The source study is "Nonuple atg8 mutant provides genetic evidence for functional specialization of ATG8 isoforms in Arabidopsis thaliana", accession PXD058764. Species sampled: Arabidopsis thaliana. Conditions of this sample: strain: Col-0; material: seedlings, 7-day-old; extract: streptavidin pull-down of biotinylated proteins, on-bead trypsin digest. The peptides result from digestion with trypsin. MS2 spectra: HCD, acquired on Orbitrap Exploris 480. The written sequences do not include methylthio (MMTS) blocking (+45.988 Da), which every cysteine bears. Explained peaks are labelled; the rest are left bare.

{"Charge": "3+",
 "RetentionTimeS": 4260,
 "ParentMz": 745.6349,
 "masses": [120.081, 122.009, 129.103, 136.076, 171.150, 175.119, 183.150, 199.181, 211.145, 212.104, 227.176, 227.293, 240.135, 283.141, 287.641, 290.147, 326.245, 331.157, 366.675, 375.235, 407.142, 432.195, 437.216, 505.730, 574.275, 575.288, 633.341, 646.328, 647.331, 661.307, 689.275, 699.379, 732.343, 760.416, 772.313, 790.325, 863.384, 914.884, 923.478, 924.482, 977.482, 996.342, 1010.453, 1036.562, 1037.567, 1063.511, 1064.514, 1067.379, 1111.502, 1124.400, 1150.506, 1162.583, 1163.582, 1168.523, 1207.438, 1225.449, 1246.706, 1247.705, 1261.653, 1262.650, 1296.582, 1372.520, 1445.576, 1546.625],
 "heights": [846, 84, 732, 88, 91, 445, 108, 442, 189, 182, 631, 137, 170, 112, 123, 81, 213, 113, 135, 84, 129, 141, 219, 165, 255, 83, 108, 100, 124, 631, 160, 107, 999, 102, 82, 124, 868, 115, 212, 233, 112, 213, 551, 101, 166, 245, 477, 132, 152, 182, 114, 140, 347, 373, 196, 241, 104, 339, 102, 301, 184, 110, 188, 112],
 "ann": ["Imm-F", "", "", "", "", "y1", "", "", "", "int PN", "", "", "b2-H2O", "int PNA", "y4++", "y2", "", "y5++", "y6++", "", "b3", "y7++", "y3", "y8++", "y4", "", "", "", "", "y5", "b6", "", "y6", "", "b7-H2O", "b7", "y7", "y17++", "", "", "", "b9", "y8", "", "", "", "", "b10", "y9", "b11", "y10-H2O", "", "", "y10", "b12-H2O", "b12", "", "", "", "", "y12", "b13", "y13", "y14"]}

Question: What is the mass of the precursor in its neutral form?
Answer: By the relation M = (m/z − 1.00728) × 3, M is 2233.883 Da.

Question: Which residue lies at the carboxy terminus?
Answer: The residue is arginine (R).

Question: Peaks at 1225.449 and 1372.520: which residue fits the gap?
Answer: For a gap of 147.071, the match is phenylalanine (F), with residue mass 147.068.

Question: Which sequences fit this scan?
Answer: KECPNATCGAGTFMASHFDR
Estimated confidence: high
Not ruled out: none

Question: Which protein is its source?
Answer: Ubiquitin-ribosomal protein eS31y fusion protein (RPS27AB, P59232), residues 119 to 138 (other genes whose proteins hold it: 1).